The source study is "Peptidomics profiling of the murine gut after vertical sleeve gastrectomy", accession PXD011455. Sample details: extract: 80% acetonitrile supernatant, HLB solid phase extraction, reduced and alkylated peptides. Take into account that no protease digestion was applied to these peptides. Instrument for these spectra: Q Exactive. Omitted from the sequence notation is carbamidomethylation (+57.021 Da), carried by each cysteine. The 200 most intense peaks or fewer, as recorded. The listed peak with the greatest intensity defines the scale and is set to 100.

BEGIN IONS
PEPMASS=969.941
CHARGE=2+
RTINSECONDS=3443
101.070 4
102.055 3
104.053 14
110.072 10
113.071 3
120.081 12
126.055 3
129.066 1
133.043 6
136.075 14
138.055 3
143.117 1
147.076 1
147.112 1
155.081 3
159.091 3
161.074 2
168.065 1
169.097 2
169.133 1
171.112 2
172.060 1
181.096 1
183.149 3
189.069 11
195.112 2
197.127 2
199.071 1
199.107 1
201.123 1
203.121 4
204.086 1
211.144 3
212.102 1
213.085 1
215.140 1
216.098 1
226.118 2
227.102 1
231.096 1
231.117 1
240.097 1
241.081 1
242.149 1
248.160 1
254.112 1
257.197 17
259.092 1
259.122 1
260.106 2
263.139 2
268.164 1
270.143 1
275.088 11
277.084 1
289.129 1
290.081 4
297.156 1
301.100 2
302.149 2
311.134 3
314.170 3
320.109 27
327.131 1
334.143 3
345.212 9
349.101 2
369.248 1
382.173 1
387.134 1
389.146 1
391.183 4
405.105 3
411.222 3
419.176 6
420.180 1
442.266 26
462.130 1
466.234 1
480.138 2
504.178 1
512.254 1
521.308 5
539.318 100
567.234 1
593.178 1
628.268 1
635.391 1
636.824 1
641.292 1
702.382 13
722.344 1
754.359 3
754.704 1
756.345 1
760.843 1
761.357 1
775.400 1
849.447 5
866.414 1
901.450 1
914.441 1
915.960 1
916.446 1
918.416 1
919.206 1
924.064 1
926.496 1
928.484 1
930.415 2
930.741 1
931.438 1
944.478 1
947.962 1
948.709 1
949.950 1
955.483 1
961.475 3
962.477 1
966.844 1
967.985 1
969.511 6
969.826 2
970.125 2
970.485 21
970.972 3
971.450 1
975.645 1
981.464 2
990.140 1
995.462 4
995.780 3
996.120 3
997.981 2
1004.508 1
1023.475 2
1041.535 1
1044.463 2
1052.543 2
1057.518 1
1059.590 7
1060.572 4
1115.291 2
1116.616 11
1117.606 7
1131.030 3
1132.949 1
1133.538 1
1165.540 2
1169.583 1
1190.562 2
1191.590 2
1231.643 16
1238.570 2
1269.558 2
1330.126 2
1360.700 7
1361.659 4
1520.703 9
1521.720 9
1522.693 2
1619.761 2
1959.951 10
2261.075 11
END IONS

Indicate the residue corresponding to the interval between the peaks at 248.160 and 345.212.
It works out to 97.052, which fits proline (P) (residue mass 97.053).

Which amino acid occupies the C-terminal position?
K (lysine).

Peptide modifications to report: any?
No, there is none to report.

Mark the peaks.
y(1)	147.11
y(2)	248.16
y(3)	345.21
y(4)	442.27
y(5)	539.32
y(6)	702.38
y(7)	849.45
y(9)	1059.59
y(10)	1116.62
y(11)	1231.64
y(13)	1520.70
y(14)	1619.76
b(2)	189.07
b(3)	320.11
b(4)	419.18
y(5)-H2O	521.31
a(2)	161.07
a(4)	391.18
int. GP	155.08
int. PT-CO	171.11
int. PT-H2O	181.10
int. PI-CO	183.15
int. PP	195.11
int. PT	199.11
int. MV-CO	203.12
int. PI	211.14
int. MV	231.12
int. VC	260.11
int. GPI	268.16
int. CE	290.08
int. VCE	389.15
int. CED	405.11
int. CEDG	462.13
int. VCED	504.18
E immonium	102.06
M immonium	104.05
F immonium	120.08
C(cam) immonium	133.04
Y immonium	136.08
b(4) 13C	420.18

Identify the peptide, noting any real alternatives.
GMMVCEDGPIFYPPPTK, firm, 99%

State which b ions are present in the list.
b2, b3 and b4.

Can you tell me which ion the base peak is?
m/z 539.318 is assigned as y(5), that is, the last 5 residues (PPPTK), charge 1+.

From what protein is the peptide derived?
Ribonuclease T2-B (Rnaset2b, C0HKG6), residues 240 to 256; the same sequence is also encoded elsewhere (other genes: 1).

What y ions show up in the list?
y1, y2, y3, y4, y5, y6, y7, y9, y10, y11, y13 and y14.